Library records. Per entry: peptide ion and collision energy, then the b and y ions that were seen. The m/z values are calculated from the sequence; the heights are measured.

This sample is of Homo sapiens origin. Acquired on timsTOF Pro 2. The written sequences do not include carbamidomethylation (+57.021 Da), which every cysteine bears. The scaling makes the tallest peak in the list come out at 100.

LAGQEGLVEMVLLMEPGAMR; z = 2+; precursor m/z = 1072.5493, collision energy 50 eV
1127.577 38% b11
1028.508 24% b10
791.354 54% y7
768.425 9% b8
531.271 23% y5
499.251 100% b5

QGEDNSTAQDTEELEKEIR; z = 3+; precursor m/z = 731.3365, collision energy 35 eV
1261.627 54% y10
1146.600 46% y9
1045.552 22% y8
781.389 91% y13^2
695.346 100% y11^2
674.383 91% y5
631.232 87% b6
458.759 87% y7^2
417.246 83% y3
315.130 61% b3

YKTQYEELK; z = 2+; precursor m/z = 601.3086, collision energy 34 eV
1055.504 35% b8
1038.547 10% y8
942.420 28% b7
910.452 46% y7
813.378 24% b6
809.404 34% y6
681.345 60% y5
518.282 22% y4
393.213 47% b3
389.239 100% y3
292.166 21% b2

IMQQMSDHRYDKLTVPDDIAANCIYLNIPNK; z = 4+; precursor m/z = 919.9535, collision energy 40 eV
1533.694 97% b12
1408.662 22% b24^2
1319.678 66% y11
1134.598 100% y9
1029.990 62% b17^2
974.567 19% y8
861.483 67% y7
767.350 86% b12^2
698.420 72% y6
624.824 78% y10^2
585.336 84% y5
567.802 72% y9^2
471.293 90% y4
358.208 76% y3

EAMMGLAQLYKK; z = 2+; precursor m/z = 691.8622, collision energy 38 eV
1182.637 36% y10
1051.597 93% y9
920.556 61% y8
863.535 16% y7
750.451 100% y6
704.311 57% b7
551.355 61% y4
520.189 62% b5
438.271 46% y3
275.208 16% y2

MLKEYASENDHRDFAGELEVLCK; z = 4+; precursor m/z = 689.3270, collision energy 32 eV
1191.537 44% y20^2
1118.502 61% b19^2
1053.981 25% b18^2
997.439 100% b17^2
966.449 48% y16^2
947.487 48% y8
787.393 61% y13^2
761.423 29% y6
665.333 46% b5
648.339 83% y5
519.296 12% y4
502.269 26% b4
420.228 73% y3

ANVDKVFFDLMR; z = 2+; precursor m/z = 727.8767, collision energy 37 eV
1280.634 4% b11
1269.666 19% y10
1170.598 45% y9
1149.594 7% b10
1055.571 54% y8
1036.510 9% b9
927.476 65% y7
921.483 4% b8
828.407 100% y6
774.414 2% b7
681.339 63% y5
627.346 51% b6
534.270 15% y4
528.278 17% b5
419.243 54% y3
400.183 37% b4
306.159 9% y2
285.156 24% b3
186.087 7% b2

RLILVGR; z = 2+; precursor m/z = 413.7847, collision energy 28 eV
670.461 54% y6
652.450 11% b6
595.429 36% b5
557.377 100% y5
496.361 69% b4
444.293 93% y4
383.277 67% b3
331.209 17% y3
270.192 30% b2
232.140 22% y2

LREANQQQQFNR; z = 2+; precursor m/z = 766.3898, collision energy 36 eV
1357.661 14% b11
1243.618 15% b10
968.491 100% b8
840.432 15% b7
584.315 38% b5
564.289 14% y4
470.272 83% b4

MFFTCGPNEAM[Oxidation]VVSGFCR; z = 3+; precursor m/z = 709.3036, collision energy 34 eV
1171.523 17% y10
1084.423 100% b9
1042.481 18% y9
955.380 61% b8
527.232 98% b4
521.744 35% y9^2
335.150 23% y2
279.116 92% b2

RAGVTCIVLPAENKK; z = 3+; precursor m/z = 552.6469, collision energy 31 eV
970.550 16% b9
898.536 26% y8
857.466 27% b8
799.467 17% y7
758.398 28% b7
691.366 17% b13^2
686.387 31% y12^2
686.383 100% y6
645.314 72% b6
589.330 47% y5
586.329 15% y10^2
518.293 47% y4
485.283 41% b5
449.771 62% y8^2
400.237 51% y7^2
389.251 31% y3
384.235 62% b4
343.695 43% y6^2
295.169 19% y5^2
285.167 15% b3
243.145 70% b5^2

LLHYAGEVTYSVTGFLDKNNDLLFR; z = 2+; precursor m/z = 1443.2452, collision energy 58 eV
1451.764 64% y12
1333.679 64% b12
1234.610 18% b11
548.355 100% y4
527.298 89% b4

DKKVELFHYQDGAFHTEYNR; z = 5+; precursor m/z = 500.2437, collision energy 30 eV
1160.610 33% b9
1094.501 38% y9
860.488 10% b7
682.315 100% y5
600.335 41% b5
581.268 61% y4
483.725 23% y7^2
471.293 22% b4
452.225 50% y3